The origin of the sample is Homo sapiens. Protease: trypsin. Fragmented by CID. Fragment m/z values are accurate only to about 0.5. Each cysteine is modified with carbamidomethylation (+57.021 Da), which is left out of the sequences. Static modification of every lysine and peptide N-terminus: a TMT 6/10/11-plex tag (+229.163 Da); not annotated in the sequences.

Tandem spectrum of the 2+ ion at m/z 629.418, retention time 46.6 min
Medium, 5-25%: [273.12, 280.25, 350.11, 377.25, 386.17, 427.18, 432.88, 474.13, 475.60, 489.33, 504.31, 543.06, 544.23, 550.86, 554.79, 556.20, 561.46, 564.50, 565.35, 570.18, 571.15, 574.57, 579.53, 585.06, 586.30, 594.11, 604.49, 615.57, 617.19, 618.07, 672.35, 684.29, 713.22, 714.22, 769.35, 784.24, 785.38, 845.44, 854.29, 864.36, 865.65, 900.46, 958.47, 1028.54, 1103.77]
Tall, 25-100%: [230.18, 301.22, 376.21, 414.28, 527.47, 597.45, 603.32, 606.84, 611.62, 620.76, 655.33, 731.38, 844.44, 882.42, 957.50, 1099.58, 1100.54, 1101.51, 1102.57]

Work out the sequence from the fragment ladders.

Given a precursor m/z of 629.418 and a charge of 2+, the neutral mass equals 1256.821 Da.

Here is the y series, read from the C-terminus and starting from water plus a proton (19.018):
y1 376.21: +357.19 = K(+229.16)
y2 489.33: +113.12 = L/I
y3 603.32: +113.99 = N
y4 731.38: +128.06 = Q
y5 844.44: +113.06 = L/I
y6 957.50: +113.06 = L/I
Step from the final y ion to the whole peptide (MH+): 300.33 = A with the terminal +229.16

Reading from the N-terminal end, the b series starts at a proton (1.007):
b1 301.22: +300.21 = A with the terminal +229.16
b2 414.28: +113.06 = L/I
b3 527.47: +113.19 = L/I
b4 655.33: +127.86 = Q
b5 769.35: +114.02 = N
b6 882.42: +113.07 = L/I
Last b ion to MH+ minus water: 357.40 = K(+229.16)

The matching peptide is ALLQNLK; 1256.822 Da is its calculated mass. These steps cannot tell L from I.

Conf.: almost certain, 99%
Peak identities:
273.12  a1
301.22  b1
376.21  y1
377.25  y1 M+1
386.17  a2
414.28  b2
489.33  y2
527.47  b3
603.32  y3
604.49  y3 M+1
620.76  p-18^2
655.33  b4
731.38  y4
769.35  b5
844.44  y5
845.44  y5 M+1
864.36  b6-18
882.42  b6
957.50  y6
958.47  y6 M+1